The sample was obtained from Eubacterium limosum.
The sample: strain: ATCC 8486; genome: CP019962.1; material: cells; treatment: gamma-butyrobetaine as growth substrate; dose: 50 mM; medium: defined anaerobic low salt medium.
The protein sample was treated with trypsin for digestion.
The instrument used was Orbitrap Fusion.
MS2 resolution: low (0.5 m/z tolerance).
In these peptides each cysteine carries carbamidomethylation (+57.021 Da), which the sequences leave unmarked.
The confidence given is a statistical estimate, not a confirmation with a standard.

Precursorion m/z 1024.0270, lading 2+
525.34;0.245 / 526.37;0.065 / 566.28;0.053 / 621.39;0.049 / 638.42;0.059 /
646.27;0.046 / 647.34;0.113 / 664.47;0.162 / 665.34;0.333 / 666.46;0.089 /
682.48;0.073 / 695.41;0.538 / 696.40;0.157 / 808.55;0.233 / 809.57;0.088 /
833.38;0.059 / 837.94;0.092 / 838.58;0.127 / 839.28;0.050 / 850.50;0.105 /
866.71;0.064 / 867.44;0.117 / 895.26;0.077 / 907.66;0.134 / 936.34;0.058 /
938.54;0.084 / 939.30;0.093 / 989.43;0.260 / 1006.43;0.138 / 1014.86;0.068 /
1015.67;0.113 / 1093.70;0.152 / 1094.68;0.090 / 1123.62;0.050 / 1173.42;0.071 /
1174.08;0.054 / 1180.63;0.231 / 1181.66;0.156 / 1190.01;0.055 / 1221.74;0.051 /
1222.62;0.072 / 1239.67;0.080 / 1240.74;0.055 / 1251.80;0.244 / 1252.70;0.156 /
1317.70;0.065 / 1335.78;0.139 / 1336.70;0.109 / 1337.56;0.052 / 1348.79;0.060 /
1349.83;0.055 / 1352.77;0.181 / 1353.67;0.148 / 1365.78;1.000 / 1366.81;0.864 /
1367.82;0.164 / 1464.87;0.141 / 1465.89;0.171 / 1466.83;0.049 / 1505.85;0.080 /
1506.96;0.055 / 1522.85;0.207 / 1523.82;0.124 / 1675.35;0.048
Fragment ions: 525.34 y4, 638.42 y5 +I, 695.41 y6 +G, 808.55 y7 +I, 907.66 y8 +V, 1093.70 y10 +GE, 1180.63 y11 +S, 1251.80 y12 +A, 1365.78 y13 +N, 1464.87 y14 +V, 837.94 y16(2+) +PL, 866.71 y17(2+) +G, 895.26 y18(2+) +G, 938.54 y19(2+) +S, 682.48 b8, 867.44 b10 +NA, 1239.67 b14, 1352.77 b15 +I, 1522.85 b17 +GI, 621.39 y5-17, 1348.79 y13-17, 566.28 b7-17, 664.47 b8-18, 665.34 b8-17, 850.50 b10-17, 1123.62 b13-17, 1221.74 b14-18, 1222.62 b14-17, 1335.78 b15-17, 1505.85 b17-17, 526.37 y4 isotope, 666.46 b8-17 isotope, 696.40 y6 isotope, 809.57 y7 isotope, 1094.68 y10 isotope, 1181.66 y11 isotope, 1240.74 b14 isotope, 1252.70 y12 isotope, 1336.70 b15-17 isotope, 1349.83 y13-17 isotope, 1353.67 b15 isotope, 1366.81 y13 isotope, 1506.96 b17-17 isotope, 1523.82 b17 isotope
Top candidate: GNSGGPLVNASGEVIGINTYK
Conf.: confident, 99%
Close rivals: -
Modifications: none
Theoretical neutral mass: 2046.0382 Da
Error: +0.6 ppm
Protein's organism: Eubacterium limosum
Observed mass: 2046.039 Da
Order not fixed by the main ion series: G1-N2, P6-L7, G12-E13, N18-K21